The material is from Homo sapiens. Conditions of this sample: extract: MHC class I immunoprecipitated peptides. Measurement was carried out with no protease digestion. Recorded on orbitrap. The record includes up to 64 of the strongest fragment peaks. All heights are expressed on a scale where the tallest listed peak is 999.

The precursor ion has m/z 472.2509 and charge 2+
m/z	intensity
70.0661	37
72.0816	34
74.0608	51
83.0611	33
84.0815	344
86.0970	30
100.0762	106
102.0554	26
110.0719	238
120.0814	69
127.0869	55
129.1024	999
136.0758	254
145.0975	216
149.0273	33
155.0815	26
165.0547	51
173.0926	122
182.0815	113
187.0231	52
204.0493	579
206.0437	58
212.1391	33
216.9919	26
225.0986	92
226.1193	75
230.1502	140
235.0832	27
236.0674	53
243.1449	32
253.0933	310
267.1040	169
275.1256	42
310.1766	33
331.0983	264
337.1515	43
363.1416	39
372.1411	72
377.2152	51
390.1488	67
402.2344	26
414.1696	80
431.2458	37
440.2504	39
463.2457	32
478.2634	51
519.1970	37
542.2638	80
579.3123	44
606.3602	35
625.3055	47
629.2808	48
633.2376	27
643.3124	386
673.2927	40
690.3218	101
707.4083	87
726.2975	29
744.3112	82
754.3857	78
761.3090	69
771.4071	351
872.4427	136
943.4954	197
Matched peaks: y2+ = 267.1040; y3+ = 414.1696; y4+ = 542.2638; y5+ = 643.3124; y6+ = 771.4071; b2+ = 173.0926; b4+ = 402.2344; y1-CH4SO+ = 102.0554; y4-CH4SO+ = 478.2634; y5-CH4SO+ = 579.3123; y5-H2O+ = 625.3055; y6-CH4SO+ = 707.4083; y6-NH3+ = 754.3857; b2-H2O+ = 155.0815; a2+ = 145.0975; prec-CH4SO++ = 440.2504; prec-H2O++ = 463.2457; prec+ = 943.4954; T immonium = 74.0608; K-NH3 immonium = 84.0815; F immonium = 120.0814
Ranking:
1. ATKTKFTM(+15.99), 0.99
Bonds covered: 5 of 7 | Source protein: DNA topoisomerase 2-alpha (TOP2A, P11388) | Location: 1321-1328 | Residues the ladder does not order: A1-T2, T7-M8